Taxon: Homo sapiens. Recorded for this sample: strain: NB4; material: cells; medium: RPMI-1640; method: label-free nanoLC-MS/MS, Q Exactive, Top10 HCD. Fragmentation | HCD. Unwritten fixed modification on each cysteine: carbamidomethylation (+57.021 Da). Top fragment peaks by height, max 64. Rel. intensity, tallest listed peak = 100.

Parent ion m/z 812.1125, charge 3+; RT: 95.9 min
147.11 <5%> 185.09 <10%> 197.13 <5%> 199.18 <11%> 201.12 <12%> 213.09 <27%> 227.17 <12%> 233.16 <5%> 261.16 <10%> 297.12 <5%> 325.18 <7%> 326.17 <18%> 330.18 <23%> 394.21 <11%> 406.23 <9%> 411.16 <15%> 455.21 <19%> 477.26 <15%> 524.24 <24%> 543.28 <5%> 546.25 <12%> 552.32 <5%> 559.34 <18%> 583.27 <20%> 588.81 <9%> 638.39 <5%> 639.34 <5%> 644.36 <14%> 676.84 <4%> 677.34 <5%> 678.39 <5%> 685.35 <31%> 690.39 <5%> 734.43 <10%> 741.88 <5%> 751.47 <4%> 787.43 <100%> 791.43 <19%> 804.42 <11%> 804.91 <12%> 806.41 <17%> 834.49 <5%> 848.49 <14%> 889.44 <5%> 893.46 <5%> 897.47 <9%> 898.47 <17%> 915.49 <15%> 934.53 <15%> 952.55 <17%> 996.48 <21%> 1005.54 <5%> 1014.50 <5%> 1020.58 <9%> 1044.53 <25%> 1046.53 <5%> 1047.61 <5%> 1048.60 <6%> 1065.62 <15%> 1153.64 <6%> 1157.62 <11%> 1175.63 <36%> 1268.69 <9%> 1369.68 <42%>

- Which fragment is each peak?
  147.11: y1 +K, 406.23: y4 +SAT, 477.26: y5 +A, 690.39: y7 +NV, 787.43: y8 +P, 394.21: y8^2, 915.49: y9 +Q, 1044.53: y10 +E, 1157.62: y11 +I, 1369.68: y13 +PD, 685.35: y13^2, 741.88: y14^2 +I, 227.17: b2 +IL, 638.39: b6, 751.47: b7 +L, 952.55: b9 +NS, 1065.62: b10 +I, 897.47: y9-H2O, 898.47: y9-NH3, 676.84: y13-NH3^2, 734.43: b7-NH3, 848.49: b8-NH3, 934.53: b9-H2O, 1047.61: b10-H2O, 1048.60: b10-NH3, 199.18: a2, 185.09: SP internal, 201.12: LS internal, 213.09: PD internal, 326.17: IPD internal, 455.21: PDIE internal, 552.32: PLNLN internal, 583.27: PDIEQ internal, 639.34: PLNLNS internal

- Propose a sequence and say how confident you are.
  1. ILSPLNLNSIPDIEQPNVASATK (secure, 99%)